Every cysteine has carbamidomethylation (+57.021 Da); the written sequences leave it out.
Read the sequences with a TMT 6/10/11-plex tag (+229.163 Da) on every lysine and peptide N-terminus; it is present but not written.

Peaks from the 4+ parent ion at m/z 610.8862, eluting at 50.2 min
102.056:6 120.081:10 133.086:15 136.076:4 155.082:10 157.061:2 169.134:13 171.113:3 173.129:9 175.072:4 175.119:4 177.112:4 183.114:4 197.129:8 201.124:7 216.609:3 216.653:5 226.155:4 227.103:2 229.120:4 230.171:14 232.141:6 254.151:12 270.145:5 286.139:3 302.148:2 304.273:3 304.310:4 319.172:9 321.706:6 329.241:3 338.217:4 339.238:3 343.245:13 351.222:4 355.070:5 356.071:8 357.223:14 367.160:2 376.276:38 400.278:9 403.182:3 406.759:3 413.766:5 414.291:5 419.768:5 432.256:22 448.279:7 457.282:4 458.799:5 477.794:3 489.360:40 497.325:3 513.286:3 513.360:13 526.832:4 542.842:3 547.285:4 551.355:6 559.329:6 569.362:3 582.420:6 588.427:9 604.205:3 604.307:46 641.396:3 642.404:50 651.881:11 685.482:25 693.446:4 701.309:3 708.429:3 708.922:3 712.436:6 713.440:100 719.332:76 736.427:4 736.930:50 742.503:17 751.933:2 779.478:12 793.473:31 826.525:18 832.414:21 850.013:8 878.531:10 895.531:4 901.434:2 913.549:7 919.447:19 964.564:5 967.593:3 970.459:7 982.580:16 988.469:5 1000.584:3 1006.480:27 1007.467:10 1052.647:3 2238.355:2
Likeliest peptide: TIDKPAW[Dioxidation]LGLLGPVIK
Match probability: 0.90
Formula: C107[13C]12H197N22[15N]3O28
Monoisotopic mass: 2439.5074 Da
Explained intensity: 27%
Cleavages seen: 11 of 15
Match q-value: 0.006
Source protein: Ceruloplasmin (Cp, A0A8I6A708)
Precursor neutral mass: 2439.516 Da
Assignments:
376.276 → y1
489.360 → y2
588.427 → y3
685.482 → y4
343.245 → y4²⁺
742.503 → y5
559.329 → b3
458.799 → b4²⁺
542.842 → b6²⁺
651.881 → b7²⁺
736.930 → b9²⁺
793.473 → b10²⁺
850.013 → b11²⁺
878.531 → b12²⁺
254.151 → int(GPV)
230.171 → cleaved tag

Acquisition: The sample was obtained from Rattus norvegicus. Conditions of this sample: material: adenohypophysis; multiplexed conditions: negative control and GnRH (gonadorelin) treated. Digested with trypsin. The spectra come from Q Exactive HF, and fragmentation was by HCD.